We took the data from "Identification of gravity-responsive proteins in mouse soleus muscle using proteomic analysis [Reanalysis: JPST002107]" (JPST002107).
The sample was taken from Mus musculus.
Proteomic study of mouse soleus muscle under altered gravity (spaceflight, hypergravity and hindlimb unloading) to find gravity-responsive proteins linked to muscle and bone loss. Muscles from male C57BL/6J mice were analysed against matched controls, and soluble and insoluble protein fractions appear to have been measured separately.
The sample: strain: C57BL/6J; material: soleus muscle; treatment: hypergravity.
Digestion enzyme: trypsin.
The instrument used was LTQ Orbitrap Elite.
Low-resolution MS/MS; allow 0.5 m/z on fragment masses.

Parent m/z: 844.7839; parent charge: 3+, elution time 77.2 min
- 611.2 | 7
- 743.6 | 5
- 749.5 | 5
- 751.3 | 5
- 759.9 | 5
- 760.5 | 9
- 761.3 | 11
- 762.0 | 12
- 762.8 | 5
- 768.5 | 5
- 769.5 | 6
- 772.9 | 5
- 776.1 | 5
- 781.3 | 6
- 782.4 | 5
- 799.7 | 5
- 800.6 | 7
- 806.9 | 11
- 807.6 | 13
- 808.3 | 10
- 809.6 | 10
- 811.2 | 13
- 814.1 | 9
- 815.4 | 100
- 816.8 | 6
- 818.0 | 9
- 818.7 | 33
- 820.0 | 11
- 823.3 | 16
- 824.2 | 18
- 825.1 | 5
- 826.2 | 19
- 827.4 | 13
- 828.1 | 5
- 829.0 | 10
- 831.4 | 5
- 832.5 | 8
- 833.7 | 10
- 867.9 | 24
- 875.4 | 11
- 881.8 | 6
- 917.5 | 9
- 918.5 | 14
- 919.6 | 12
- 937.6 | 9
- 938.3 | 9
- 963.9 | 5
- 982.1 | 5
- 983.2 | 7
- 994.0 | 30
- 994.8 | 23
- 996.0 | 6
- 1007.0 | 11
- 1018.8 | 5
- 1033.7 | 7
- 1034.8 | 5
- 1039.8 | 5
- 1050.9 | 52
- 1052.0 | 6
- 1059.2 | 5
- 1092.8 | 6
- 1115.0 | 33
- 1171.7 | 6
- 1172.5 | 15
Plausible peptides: {"RGGKYAVGSAC[Carbamidomethyl]IGGGQGIALIIQNTA": "fairly confident, 90%"}
Mods: carbamidomethylation on C11
Molecular formula: C108H182N34O34S
Theoretical neutral mass: 2531.3278 Da
Error: +0.8 ppm
Cleavages seen: 7 of 25
Protein: 3-ketoacyl-CoA thiolase, mitochondrial (Acaa2, Q8BWT1)
Protein positions: 372-397
Species: Mus musculus
Neutral mass: 2531.330 Da
Residues whose order the peaks leave open: R1-Q16, G17-L20
Labelled peaks: 760.5 -> b16²⁺ | 815.4 -> b25³⁺ | 937.6 -> b20²⁺ | 994.0 -> b21²⁺ | 1050.9 -> b22²⁺ | 1115.0 -> b23²⁺ | 1171.7 -> b24²⁺